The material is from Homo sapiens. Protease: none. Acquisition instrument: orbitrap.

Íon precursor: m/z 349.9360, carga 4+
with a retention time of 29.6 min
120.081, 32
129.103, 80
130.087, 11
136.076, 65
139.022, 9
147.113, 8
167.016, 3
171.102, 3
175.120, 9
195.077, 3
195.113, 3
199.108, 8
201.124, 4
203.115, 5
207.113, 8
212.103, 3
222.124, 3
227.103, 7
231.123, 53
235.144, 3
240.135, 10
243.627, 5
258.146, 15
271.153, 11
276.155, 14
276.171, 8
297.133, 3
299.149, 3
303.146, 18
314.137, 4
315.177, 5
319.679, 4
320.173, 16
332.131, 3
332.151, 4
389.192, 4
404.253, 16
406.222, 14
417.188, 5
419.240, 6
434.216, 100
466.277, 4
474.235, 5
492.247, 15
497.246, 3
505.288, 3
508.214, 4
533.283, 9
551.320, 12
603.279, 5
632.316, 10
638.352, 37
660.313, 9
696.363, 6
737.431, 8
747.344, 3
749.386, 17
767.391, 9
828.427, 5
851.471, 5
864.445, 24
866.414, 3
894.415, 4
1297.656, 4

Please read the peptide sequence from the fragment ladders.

Neutral mass 1395.715 Da (precursor m/z 349.9360, 4+).

From a start of water plus a proton (19.018), the y ions read from the C-terminal end:
y1 147.113: +128.095 = K
y2 276.155: +129.042 = E
y3 404.253: +128.098 = K
y4 551.320: +147.067 = F
y5 638.352: +87.032 = S
y6 767.391: +129.039 = E
y7 864.445: +97.054 = P
y? 1297.656: +433.211 = a stretch that the mass alone does not identify
From the last y ion to the intact peptide (MH+): 99.07 = V

b ions in order from the N-terminus, measured from a proton (1.007):
b? 419.240: +418.233 = a stretch that the mass alone does not identify
b? 533.283: +114.043 = N

Between the cleavages of b 419.240 and y 1297.656, by the precursor mass: 319.17 = a gap (could be R + Y, in either order)

From these steps alone: V[gap 319.17]NPESFKEK.

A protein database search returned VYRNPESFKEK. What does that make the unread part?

- YR: calculated 319.164, observed 319.17
Calculated mass 1395.715 Da; observed 1395.715 Da.

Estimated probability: 99%
Annotation:
m/z 120.081: imm. F
m/z 129.103: y1-H2O
m/z 130.087: y1-NH3
m/z 136.076: imm. Y
m/z 147.113: y1
m/z 235.144: a2
m/z 258.146: y2-H2O
m/z 276.155: y2
m/z 314.137: internal-PES
m/z 319.679: y5^2
m/z 404.253: y3
m/z 419.240: b3
m/z 434.216: internal-YRN
m/z 492.247: internal-ESFK
m/z 497.246: b8^2
m/z 505.288: a4
m/z 533.283: b4
m/z 551.320: y4
m/z 638.352: y5
m/z 749.386: y6-H2O
m/z 767.391: y6
m/z 864.445: y7
m/z 1297.656: y10